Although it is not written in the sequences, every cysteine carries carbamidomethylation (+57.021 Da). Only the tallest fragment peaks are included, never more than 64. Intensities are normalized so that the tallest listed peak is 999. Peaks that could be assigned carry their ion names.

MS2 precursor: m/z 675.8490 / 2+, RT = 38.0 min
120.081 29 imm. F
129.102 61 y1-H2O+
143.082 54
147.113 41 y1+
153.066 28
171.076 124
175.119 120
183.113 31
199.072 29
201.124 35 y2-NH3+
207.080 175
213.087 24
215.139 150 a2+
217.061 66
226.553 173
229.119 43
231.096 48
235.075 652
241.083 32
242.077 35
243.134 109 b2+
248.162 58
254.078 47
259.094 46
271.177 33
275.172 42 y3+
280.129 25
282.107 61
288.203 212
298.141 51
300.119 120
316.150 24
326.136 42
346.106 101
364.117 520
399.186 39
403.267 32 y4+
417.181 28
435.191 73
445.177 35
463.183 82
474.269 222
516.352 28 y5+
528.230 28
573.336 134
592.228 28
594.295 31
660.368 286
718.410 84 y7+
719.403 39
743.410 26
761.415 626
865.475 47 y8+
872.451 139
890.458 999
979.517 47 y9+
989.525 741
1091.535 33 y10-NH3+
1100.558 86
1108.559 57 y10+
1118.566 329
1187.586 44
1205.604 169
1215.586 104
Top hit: LEENFSDIKGAK
Certainty: 0.90
Modifications: none; Formula: C59H95N15O21; Share of listed intensity explained: 10%; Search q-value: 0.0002; Source protein: Transcriptional regulator with HTH domain and aminotransferase domain (Ferpe_0343, H9UAE1); Measured neutral mass: 1349.683 Da; Specificity: one end was not made by the enzyme

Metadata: Sample organism: Fervidobacterium pennivorans DSM 9078. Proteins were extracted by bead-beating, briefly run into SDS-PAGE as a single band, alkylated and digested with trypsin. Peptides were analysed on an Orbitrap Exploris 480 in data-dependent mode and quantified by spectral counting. Sample details: strain: DSM 9078; genome: CP003260. Protease used: trypsin. MS used: Orbitrap Exploris 480.